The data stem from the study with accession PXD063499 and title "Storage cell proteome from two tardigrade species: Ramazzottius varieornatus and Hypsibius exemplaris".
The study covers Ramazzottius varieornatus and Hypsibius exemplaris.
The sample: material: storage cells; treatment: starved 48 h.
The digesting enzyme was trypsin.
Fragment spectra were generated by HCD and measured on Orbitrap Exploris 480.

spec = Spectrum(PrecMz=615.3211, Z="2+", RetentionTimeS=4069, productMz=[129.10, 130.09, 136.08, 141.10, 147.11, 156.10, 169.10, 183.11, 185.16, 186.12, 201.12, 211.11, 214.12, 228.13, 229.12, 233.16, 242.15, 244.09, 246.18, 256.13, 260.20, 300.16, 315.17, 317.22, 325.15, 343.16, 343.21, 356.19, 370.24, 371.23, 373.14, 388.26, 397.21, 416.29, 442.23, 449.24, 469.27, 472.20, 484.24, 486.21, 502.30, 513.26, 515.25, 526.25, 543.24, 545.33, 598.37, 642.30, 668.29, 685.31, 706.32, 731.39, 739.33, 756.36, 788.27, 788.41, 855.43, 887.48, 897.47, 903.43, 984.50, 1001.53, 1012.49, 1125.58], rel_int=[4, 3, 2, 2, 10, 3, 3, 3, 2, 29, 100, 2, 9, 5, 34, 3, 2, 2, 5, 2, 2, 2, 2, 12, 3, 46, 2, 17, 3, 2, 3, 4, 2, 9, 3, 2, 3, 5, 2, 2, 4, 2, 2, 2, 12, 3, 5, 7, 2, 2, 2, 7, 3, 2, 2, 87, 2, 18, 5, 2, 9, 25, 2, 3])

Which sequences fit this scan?
DINVGDAEVAVK
Confidence: 99%

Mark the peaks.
{"129.10": "y1-H2O", "130.09": "y1-NH3", "147.11": "y1", "186.12": "int NV-CO", "201.12": "a2", "211.11": "b2-H2O", "214.12": "int NV", "228.13": "int IN", "229.12": "b2", "244.09": "int GDA", "246.18": "y2", "300.16": "int AEV", "315.17": "a3", "317.22": "y3", "325.15": "b3-H2O", "343.16": "b3", "373.14": "int GDAE", "416.29": "y4", "442.23": "b4", "545.33": "y5", "668.29": "b7-NH3", "685.31": "b7", "731.39": "y7", "788.41": "y8", "887.48": "y9", "984.50": "y10-NH3", "1001.53": "y10"}

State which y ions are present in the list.
y1, y2, y3, y4, y5, y7, y8, y9 and y10.

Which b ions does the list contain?
b2, b3, b4 and b7.

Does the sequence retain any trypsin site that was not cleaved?
Count: 0.

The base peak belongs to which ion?
That peak, m/z 201.12, is a2: the first 2 residues (DI), charge 1+, minus CO.